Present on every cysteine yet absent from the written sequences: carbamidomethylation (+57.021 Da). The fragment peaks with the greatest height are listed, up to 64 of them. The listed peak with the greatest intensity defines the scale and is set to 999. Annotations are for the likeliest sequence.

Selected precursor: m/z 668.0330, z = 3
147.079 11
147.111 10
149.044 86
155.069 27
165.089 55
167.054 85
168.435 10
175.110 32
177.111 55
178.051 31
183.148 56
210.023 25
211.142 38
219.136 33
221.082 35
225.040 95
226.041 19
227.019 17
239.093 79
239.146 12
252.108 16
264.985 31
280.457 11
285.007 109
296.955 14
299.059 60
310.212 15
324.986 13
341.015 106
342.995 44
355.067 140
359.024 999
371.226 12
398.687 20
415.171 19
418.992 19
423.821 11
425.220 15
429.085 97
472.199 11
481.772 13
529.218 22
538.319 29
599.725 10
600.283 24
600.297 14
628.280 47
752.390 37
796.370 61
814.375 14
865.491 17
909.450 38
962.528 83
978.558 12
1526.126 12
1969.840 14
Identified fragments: 147.11 (y1+), 425.22 (y3+), 752.39 (y6+), 865.49 (y7+), 962.53 (y8+), 481.77 (y8++), 538.32 (y9++), 252.11 (b2+), 415.17 (b3+), 472.20 (b4+), 529.22 (b5+), 628.28 (b6+), 814.38 (b8+), 796.37 (b8-H2O+), 398.69 (b8-H2O++), 909.45 (b9-H2O+), 600.28 (a6+)
Candidate: NHYGGVVSLIPIVLDFMK (confidence 90%)
Modified residues: none | Formula: C94H148N22O24S | Share of listed intensity explained: 16% | Protein: Sperm acrosome-associated protein 9 (Spaca9, Q7TPM5) | Location: 132-149 | Protein's organism: Mus musculus | Residues the ladder does not order: N1-H2, V7-S8, V13-D15, F16-M17

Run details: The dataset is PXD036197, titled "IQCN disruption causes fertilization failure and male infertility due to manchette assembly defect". Sample organism: Mus musculus. Sample details: strain: C57BL/6J; material: testis; time: 8 weeks of age; extract: calmodulin immunoprecipitation eluate. The proteins had been digested by trypsin. MS/MS acquired on Q Exactive HF. Fragment m/z values are singly charged equivalents where a charge could be assigned, and as recorded otherwise.